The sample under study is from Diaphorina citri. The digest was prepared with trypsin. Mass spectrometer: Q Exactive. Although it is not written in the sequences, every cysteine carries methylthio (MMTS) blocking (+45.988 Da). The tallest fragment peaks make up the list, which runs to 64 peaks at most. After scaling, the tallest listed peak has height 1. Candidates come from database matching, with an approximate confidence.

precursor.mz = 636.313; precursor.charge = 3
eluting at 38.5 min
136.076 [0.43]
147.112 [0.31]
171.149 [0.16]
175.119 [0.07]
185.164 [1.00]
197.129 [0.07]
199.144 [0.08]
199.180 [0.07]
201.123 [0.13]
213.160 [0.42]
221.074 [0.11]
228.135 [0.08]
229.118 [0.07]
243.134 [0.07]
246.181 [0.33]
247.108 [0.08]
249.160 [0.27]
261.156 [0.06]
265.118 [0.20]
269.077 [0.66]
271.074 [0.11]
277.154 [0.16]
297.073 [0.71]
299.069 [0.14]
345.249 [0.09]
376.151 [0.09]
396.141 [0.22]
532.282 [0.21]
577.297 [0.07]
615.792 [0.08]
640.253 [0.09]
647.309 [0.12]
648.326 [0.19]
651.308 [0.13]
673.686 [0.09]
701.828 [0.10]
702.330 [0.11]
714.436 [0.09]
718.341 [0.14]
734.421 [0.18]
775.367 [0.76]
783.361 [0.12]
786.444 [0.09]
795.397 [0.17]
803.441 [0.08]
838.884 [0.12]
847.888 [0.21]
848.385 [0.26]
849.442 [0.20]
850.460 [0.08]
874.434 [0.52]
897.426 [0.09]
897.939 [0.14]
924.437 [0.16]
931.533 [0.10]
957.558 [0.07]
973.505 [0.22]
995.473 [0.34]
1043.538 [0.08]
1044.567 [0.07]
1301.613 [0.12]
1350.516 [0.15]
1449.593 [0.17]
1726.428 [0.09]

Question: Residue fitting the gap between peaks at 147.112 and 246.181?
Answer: For a gap of 99.069, the match is valine (V), with residue mass 99.068.

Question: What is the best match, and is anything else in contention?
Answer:
1. IVEYTADEHN(deam)GFNAVVK (confidence 98%)

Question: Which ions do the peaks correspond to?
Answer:
147.11: y1+
246.18: y2+
345.25: y3+
734.42: y7+
849.44: y8+
615.79: y11++
1301.61: y12+
651.31: y12++
701.83: y13++
783.36: y14++
847.89: y15++
897.43: y16++
213.16: b2+
838.88: y15-H2O++
185.16: a2+
136.08: immonium Y
702.33: y13++ isotope
848.39: y15++ isotope